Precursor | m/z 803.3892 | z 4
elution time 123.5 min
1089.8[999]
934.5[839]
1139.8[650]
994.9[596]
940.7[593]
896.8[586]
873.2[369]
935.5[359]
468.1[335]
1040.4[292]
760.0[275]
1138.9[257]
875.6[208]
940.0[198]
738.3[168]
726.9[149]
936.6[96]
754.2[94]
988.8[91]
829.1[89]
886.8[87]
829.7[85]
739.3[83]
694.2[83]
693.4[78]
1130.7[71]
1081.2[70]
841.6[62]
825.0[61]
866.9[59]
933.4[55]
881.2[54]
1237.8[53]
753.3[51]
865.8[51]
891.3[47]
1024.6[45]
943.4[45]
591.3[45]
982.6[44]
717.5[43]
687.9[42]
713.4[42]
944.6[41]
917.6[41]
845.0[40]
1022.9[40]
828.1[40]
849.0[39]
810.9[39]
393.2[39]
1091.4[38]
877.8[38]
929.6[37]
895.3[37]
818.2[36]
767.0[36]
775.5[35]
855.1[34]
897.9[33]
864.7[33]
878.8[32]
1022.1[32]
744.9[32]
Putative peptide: DNYMAMAYEKLMEDGTSKVVPVFETITK - 99%
Mods: none
Chemical formula: C142H224N32O46S3
Monoisotopic mass: 3209.5335 Da
Mass error: -1.8 ppm
Share of listed intensity explained: 57%
Bond coverage: 11 of 27
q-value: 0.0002
Organism: Schizosaccharomyces pombe
Measured neutral mass: 3209.528 Da
Marked peaks: 1089.8 b19++; 934.5 y8; 994.9 y26+++; 896.8 y24+++; 935.5 y8 isotope; 468.1 y8++; 1040.4 b18++; 760.0 b20+++; 1138.9 b20++; 875.6 y16++; 738.3 y6; 726.9 b19+++; 829.1 y22+++; 739.3 y6 isotope; 591.3 y5; 810.9 y15++; 393.2 b3

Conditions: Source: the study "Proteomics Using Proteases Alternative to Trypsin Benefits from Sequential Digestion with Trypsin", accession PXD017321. Taxon: Schizosaccharomyces pombe OY26. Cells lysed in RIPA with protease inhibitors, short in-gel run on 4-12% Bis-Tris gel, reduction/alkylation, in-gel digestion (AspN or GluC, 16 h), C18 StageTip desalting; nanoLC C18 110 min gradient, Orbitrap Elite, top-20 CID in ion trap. The sample: strain: oy26; material: whole cell lysate; extract: in-gel digest with AspN. Peptides were produced with Asp-N as the protease. Acquired on LTQ Orbitrap Elite with CID. Fragments were measured at unit resolution, so match them within 0.5 m/z.